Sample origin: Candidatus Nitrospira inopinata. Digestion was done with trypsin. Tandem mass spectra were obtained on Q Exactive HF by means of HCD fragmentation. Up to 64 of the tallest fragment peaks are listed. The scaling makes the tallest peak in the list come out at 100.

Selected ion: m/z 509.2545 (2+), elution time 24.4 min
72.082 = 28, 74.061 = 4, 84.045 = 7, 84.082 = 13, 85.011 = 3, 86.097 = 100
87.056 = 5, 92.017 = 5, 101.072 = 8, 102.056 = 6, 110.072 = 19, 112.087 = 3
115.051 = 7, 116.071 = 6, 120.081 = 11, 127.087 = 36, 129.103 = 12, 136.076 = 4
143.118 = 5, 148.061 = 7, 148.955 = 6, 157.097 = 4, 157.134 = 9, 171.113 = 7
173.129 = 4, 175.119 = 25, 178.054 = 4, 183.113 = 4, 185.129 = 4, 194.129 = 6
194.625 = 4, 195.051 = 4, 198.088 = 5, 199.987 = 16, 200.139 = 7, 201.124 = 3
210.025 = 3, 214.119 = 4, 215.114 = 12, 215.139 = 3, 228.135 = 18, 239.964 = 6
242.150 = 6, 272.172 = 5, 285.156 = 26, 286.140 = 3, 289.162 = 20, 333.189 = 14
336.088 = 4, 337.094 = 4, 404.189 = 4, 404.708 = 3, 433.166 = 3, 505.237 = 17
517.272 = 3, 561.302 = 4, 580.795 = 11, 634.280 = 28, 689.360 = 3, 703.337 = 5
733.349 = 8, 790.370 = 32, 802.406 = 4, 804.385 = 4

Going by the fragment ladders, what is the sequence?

The precursor has m/z 509.2545 and charge 2+, which gives a neutral mass of 1016.494 Da.

y ions: C-terminus first, starting mass water plus a proton (19.018):
y1 175.119: +156.101 = R
y3 333.189: +158.070 = possibly A + S, or G + T
y5 505.237: +172.048 = possibly D + G
y6 634.280: +129.043 = E
y7 733.349: +99.069 = V
y8 790.370: +57.021 = G
The gap from the last y ion to the whole peptide (MH+) is 227.13, which corresponds to possibly A + R, or L/I + N, or Q + V

b series, N-terminal residue first, counted from a proton (1.007):
b 115.051: +114.044 = a mass that would fit N, or G + G
b 228.135: +113.084 = L/I
b 285.156: +57.021 = G

These steps get as far as [114.044]LGVE[172.048][158.070]R, leaving the gaps open. L = Leu or Ile.

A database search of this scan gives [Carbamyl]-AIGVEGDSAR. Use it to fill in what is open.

114.044 Da is [Carbamyl]-A, whose residues add up to 114.043.
172.048 Da is GD, whose residues add up to 172.048.
158.070 Da is SA, whose residues add up to 158.069.
Its calculated mass is 1016.489 Da, and the precursor gives 1016.494.

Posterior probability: 85%
Interpreted peaks:
86.097 imm L/I
790.370 y8
634.280 y6
72.082 imm V
285.156 b3
175.119 y1
228.135 b2
505.237 y5
333.189 y3
129.103 int GV-CO
733.349 y7
84.045 imm E-H2O
115.051 b1
171.113 int IG
200.139 a2
102.056 imm E
87.056 a1
143.118 int IG-CO
157.097 int GV
286.140 int GVE
112.087 imm R-NH3